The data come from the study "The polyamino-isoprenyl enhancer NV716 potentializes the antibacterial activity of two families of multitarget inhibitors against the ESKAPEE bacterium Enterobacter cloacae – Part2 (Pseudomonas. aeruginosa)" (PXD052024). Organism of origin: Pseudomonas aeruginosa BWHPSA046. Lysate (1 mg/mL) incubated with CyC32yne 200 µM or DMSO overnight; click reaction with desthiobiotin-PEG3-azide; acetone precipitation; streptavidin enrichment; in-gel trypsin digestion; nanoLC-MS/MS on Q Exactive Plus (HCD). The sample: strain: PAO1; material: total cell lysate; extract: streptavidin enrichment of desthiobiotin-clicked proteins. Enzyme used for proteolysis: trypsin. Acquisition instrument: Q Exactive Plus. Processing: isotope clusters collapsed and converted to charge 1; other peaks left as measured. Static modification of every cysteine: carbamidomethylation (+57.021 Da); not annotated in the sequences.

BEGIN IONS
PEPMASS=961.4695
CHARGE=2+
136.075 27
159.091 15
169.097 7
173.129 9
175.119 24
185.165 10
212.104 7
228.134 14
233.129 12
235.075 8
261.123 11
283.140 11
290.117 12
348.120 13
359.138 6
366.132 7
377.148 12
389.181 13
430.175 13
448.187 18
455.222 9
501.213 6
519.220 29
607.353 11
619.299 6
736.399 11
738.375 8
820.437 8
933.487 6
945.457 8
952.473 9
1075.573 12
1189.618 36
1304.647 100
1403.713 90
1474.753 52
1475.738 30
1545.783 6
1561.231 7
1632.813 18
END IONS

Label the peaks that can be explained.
{"175.12": "y1", "228.13": "internal NL", "235.08": "internal M(ox)S", "290.12": "b3", "359.14": "b4-H2O", "377.15": "b4", "430.18": "b5-H2O", "448.19": "b5", "455.22": "b6-CH4SO", "501.21": "b6-H2O", "519.22": "b6", "607.35": "y5", "736.40": "y6", "945.46": "y8-NH3", "952.47": "prec-H2O++", "1075.57": "y9", "1189.62": "y10", "1304.65": "y11", "1403.71": "y12", "1474.75": "y13", "1545.78": "y14", "1632.81": "y15"}

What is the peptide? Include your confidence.
AAM(ox)SAAVDNLPEEFATLR (firm, 99%)

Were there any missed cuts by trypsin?
The peptide contains none.

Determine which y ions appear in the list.
y1, y5, y6, y9, y10, y11, y12, y13, y14 and y15.

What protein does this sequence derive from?
Ketoreductase domain-containing protein (ALP65_01572, A0A3M5DBM3), residues 87 to 104 (shared; other genes: 2).

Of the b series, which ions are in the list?
b3, b4, b5 and b6.